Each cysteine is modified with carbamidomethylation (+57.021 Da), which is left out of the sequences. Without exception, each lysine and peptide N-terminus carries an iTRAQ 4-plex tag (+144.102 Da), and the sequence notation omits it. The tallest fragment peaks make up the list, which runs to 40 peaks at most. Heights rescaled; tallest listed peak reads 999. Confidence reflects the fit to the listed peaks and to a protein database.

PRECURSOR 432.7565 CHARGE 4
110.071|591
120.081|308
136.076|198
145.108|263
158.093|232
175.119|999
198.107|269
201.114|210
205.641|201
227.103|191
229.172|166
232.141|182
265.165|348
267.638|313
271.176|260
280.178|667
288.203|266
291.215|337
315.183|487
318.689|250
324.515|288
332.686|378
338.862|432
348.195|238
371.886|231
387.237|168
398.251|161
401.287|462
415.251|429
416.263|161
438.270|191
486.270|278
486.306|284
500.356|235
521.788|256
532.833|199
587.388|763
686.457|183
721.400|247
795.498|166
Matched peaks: y1 +R 175.119, y2 +L 288.203, y3 +L 401.287, b2 +EL 387.237, y1-NH3 158.093, y2-NH3 271.176, int. LIPN 438.270, int. IPFQ 486.270, immonium F 120.081, whole tag 145.108
Proposed peptide: ELIPNIPFQMLLR [50%]
Neutral mass: 1726.997 Da

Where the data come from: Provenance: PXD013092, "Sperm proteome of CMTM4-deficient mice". Sample species: Mus musculus. Sample details: material: sperm; itraq mix: Cmtm4 knockout and wild type. The sample was digested using trypsin. Mass spectrometer used: Q Exactive.